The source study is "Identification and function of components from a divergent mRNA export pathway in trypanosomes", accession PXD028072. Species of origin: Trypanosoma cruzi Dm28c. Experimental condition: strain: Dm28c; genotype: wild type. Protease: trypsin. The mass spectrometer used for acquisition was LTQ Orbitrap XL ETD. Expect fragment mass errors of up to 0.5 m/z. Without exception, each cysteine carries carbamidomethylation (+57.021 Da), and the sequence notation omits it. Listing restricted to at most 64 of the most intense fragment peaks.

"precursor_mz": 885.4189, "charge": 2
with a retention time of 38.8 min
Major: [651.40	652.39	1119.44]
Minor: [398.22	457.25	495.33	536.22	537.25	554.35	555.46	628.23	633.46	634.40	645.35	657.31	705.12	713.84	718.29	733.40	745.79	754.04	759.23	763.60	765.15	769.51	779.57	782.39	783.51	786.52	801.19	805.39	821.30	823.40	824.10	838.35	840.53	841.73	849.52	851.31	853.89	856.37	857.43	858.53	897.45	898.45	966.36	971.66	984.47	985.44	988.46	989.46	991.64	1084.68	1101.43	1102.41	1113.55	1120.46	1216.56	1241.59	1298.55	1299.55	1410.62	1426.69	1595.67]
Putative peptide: MIVQGQESDMPPPGQR
Confidence: 0.99
Mods: none; Precursor mass error: -0.2 ppm; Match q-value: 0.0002
Identified fragments:
457.25	y4
554.35	y5 +P
651.40	y6 +P
782.39	y7 +M
897.45	y8 +D
984.47	y9 +S
1113.55	y10 +E
1298.55	y12 +GQ
1426.69	y13 +Q
713.84	y13^2
763.60	y14^2 +V
657.31	b6
786.52	b7 +E
988.46	b9 +SD
1119.44	b10 +M
1216.56	b11 +P
1410.62	b13 +PP
634.40	y6-NH3
1101.43	b10-H2O
1102.41	b10-NH3
555.46	y5 13C
652.39	y6 13C
783.51	y7 13C
985.44	y9 13C
989.46	b9 13C
1120.46	b10 13C
1299.55	y12 13C